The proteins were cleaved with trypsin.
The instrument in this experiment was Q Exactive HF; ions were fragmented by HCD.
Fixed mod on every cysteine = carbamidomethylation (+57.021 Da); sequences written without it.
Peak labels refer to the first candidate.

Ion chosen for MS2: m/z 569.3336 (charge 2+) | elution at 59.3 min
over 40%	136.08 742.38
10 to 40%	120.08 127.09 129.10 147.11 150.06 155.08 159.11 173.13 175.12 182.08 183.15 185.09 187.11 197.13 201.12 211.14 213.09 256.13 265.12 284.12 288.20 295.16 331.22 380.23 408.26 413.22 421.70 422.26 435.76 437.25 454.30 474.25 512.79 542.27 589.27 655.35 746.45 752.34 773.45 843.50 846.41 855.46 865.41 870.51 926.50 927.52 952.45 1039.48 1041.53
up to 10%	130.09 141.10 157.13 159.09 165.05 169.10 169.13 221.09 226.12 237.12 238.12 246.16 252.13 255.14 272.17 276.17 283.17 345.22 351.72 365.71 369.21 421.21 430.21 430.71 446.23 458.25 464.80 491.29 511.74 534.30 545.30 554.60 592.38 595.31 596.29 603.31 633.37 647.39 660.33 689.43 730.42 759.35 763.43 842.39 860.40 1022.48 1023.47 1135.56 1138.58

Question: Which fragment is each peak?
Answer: {"y1+": 182.08, "y2+": 295.16, "y4+": 491.29, "y7+": 773.45, "y8+": 870.51, "y8++": 435.76, "y9+": 927.52, "y10++": 512.79, "b2+": 211.14, "b7+": 647.39, "b9+": 843.50, "b9++": 422.26, "a2+": 183.15, "PGP internal": 252.13, "PGK internal": 283.17, "PPGK internal": 380.23, "PGPPGK internal": 534.30, "PGKPVI internal": 592.38, "Imm-Y": 136.08}

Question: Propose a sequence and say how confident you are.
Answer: IPGPPGKPVIY
ID confidence: 0.99

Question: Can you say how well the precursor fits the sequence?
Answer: -5.9 ppm, based on a calculated m/z of 569.3370.

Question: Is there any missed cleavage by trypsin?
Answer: Count: 0.